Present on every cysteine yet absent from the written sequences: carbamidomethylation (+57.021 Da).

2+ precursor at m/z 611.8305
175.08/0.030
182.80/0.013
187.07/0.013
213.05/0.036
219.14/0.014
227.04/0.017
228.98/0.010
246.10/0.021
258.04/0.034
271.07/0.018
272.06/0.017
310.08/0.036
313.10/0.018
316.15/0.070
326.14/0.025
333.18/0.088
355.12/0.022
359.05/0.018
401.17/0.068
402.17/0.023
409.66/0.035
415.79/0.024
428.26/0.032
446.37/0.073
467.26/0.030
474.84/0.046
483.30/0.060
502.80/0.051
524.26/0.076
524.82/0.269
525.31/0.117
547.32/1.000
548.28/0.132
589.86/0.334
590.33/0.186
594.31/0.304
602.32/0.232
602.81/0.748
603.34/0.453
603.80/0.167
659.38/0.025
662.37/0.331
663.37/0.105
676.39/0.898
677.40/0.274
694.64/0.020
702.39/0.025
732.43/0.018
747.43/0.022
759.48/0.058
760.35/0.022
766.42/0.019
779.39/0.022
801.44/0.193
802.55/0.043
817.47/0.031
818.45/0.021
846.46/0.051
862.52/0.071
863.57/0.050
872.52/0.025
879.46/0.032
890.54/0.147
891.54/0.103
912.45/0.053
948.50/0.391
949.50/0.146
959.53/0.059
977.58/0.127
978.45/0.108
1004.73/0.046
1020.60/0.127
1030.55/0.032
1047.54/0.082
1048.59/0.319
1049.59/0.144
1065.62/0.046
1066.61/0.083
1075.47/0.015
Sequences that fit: {"SAVFRDTLSAR": 0.99}
Modifications: none
Chemical formula: C52H87N17O17
Calculated mass: 1221.6466 Da
Matched intensity: 67%
Species: Acidithiobacillus caldus
Precursor neutral mass: 1221.646 Da
Residues whose order the peaks leave open: S1-V3, F4-R5
Fragment assignments:
175.08 → y1
246.10 → y2
258.04 → b3
316.15 → y3-NH3
333.18 → y3
428.26 → y4-H2O
446.37 → y4
483.30 → y8++
524.82 → b10++
547.32 → y5
548.28 → y5 iso1
602.81 → precursor-H2O++
659.38 → b6-NH3
662.37 → y6
663.37 → y6 iso1
676.39 → b6
677.40 → b6 iso1
759.48 → b7-H2O
801.44 → y7-NH3
802.55 → y7-NH3 iso1
862.52 → a8
872.52 → b8-H2O
890.54 → b8
891.54 → b8 iso1
948.50 → y8-NH3
949.50 → y8-NH3 iso1
959.53 → b9-H2O
977.58 → b9
1020.60 → a10
1030.55 → b10-H2O
1047.54 → y9-NH3
1048.59 → b10
1049.59 → b10 iso1

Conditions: Biological source: Acidithiobacillus caldus. The sample: material: planktonic cells. Peptides were produced with trypsin as the protease. The instrument in this experiment was LTQ Orbitrap Elite. MS2 resolution: low (0.5 m/z tolerance).